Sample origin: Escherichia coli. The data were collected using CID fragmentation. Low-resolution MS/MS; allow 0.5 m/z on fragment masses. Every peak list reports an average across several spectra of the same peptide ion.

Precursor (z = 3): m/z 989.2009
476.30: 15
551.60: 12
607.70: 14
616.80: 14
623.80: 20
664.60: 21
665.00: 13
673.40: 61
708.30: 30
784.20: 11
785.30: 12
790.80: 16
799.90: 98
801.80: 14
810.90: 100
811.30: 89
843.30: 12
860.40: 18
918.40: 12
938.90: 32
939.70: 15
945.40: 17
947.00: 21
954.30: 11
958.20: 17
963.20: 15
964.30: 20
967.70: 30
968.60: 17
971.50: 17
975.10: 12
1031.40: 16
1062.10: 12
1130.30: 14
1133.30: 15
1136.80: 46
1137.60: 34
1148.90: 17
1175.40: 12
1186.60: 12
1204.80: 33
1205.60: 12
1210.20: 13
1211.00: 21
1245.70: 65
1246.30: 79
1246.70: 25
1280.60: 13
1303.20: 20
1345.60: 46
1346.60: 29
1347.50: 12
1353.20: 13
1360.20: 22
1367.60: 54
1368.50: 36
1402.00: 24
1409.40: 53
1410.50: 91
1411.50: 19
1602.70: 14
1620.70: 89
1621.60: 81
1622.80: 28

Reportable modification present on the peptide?
No, nothing to report.

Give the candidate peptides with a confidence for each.
HSGVTILPLLSQVPGVSFTEQEVADLTK (99%)

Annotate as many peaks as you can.
810.90 = y15²⁺ | 799.90 = b16²⁺ | 1410.50 = b27²⁺ | 1620.70 = y15 | 1621.60 = y15 iso1 | 1245.70 = b24²⁺ | 673.40 = b13²⁺ | 1367.60 = y12 | 1345.60 = b13 | 1368.50 = y12 iso1 | 967.70 = b19²⁺ or y18²⁺ | 708.30 = b7 | 1346.60 = b13 iso1 | 1360.20 = b26²⁺ | 1303.20 = b25²⁺ | 623.80 = b12²⁺ | 860.40 = y16²⁺ | 1031.40 = b10 | 1133.30 = y10 | 476.30 = y4 | 1280.60 = y11 | 1210.20 = b23²⁺ | 843.30 = b17²⁺ | 918.40 = b9 | 1186.60 = y22²⁺

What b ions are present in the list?
b7, b9, b10, b12, b13, b16, b17, b23, b24, b25, b26 and b27.